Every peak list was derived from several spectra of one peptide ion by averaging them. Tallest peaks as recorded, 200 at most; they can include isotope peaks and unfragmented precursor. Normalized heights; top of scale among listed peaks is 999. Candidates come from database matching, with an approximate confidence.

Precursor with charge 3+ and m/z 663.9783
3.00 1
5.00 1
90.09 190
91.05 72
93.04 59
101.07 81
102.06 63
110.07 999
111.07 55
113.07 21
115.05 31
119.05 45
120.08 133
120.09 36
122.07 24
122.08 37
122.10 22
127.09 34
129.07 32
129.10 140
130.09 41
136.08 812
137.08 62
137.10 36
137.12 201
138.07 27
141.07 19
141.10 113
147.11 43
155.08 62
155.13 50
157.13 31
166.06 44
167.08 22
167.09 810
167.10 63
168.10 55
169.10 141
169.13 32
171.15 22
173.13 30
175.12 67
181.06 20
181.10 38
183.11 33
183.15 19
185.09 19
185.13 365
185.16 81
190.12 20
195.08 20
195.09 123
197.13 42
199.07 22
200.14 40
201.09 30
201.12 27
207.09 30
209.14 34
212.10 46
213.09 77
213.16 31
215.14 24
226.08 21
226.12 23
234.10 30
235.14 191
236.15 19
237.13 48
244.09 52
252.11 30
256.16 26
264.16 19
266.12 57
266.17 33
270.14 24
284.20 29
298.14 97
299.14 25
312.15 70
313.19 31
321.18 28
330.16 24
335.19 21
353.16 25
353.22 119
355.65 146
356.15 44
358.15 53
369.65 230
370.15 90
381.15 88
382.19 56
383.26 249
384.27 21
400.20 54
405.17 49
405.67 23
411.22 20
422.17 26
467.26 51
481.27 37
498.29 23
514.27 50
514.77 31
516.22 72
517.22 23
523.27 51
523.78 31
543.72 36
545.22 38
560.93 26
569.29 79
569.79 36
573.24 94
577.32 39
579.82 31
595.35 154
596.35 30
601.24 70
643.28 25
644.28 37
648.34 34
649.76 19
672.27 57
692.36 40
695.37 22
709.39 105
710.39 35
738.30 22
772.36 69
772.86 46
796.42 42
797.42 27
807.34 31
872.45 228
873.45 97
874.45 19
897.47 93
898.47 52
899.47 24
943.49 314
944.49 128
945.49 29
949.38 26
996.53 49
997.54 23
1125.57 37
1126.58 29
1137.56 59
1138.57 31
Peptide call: YVHGGEYHAYNPD(+57.02)VVR(+57.02)
Reliability: 60%
Not ruled out: YVHGGEYH(+57.02)AYNPDVVR(+57.02), 10%
Peaks accounted for (best match): imm H at 110.07 | imm Y at 136.08 | a2 at 235.14 | b3 at 400.20 | b5 at 514.27 | b6 at 643.28 | b8 at 943.49 | b8 isotope at 944.49

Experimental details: Derived from Escherichia coli. Fragmentation by HCD. MS2 resolution: low (0.5 m/z tolerance).